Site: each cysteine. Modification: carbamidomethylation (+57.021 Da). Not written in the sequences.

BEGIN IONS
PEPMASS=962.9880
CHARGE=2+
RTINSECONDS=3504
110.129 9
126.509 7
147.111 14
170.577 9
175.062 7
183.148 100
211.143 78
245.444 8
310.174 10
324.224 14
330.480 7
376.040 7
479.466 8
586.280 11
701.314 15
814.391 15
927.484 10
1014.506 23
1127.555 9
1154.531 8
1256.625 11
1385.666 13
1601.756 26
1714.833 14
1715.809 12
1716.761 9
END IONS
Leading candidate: PILSEEELSLLDEFYK
Confidence: firm, 99%
Alternatives: none found
Formula: C89H137N17O30; Monoisotopic mass: 1923.9717 Da; Share of listed intensity explained: 78%; Organism: Homo sapiens; Termini: one end was not made by the enzyme
Matched peaks:
| m/z | ion |
|---|---|
| 147.111 | y1 |
| 183.148 | a2 |
| 211.143 | b2 |
| 310.174 | y2 |
| 324.224 | b3 |
| 586.280 | y4 |
| 701.314 | y5 |
| 814.391 | y6 |
| 927.484 | y7 |
| 1014.506 | y8 |
| 1256.625 | y10 |
| 1385.666 | y11 |
| 1601.756 | y13 |
| 1714.833 | y14 |

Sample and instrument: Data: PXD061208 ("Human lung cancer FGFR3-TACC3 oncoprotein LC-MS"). The sample was taken from Homo sapiens. Experimental condition: strain: A549; material: cell lysate immunoprecipitate; extract: anti-FLAG immunoprecipitation. The proteins underwent trypsin digestion. Instrument: Orbitrap Exploris 480; fragmentation: HCD.